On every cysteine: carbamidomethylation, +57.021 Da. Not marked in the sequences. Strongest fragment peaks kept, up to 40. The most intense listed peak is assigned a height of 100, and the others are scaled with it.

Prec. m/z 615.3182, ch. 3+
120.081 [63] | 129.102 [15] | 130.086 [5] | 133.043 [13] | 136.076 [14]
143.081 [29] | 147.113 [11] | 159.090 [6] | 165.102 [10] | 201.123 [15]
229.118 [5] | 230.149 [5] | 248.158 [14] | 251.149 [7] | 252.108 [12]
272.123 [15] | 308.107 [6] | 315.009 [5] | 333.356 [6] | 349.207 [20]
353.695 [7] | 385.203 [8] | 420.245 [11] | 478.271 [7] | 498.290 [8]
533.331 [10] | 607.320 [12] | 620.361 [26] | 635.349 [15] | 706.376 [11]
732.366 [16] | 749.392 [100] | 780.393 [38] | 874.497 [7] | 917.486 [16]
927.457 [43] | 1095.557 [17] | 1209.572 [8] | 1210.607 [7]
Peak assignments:
120.08,imm F
129.10,y1-H2O
130.09,y1-NH3
133.04,imm C(cam)
143.08,b1
147.11,y1
201.12,int. SL
230.15,y2-H2O
248.16,y2
251.15,int. LH
252.11,int. HN
272.12,b2
308.11,int. FC
349.21,y3
385.20,b3
420.25,y4
498.29,b4
533.33,y5
620.36,y6
635.35,b5
732.37,b6-NH3
749.39,b6
780.39,y7
917.49,b8
927.46,y8
1095.56,y10
1209.57,y11
ID: (carb)-VELLHNPAFCSLATTK, high, 85%
Calculated mass: 1842.9298 Da; Precursor error: +1.6 ppm; Intensity explained: 85%; Bond coverage: 14 of 15; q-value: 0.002; Protein match: Complement C3 (C3, P01024); Location: 864-879

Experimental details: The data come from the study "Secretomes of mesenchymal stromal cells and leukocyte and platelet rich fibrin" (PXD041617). Taxonomy: Homo sapiens. The study compares the secreted proteome of human bone marrow mesenchymal stromal cells with that of leukocyte- and platelet-rich fibrin, an established growth-factor therapy, in the context of wound healing and regeneration. Conditioned media from three donors per group were analysed by label-free quantitative proteomics, with an additional pooled sample per group. Conditions of this sample: material: L-PRF conditioned medium; extract: conditioned medium, 3 kDa ultrafiltration. The digestion used trypsin. Precursors were fragmented using HCD; instrument: LTQ Orbitrap Elite.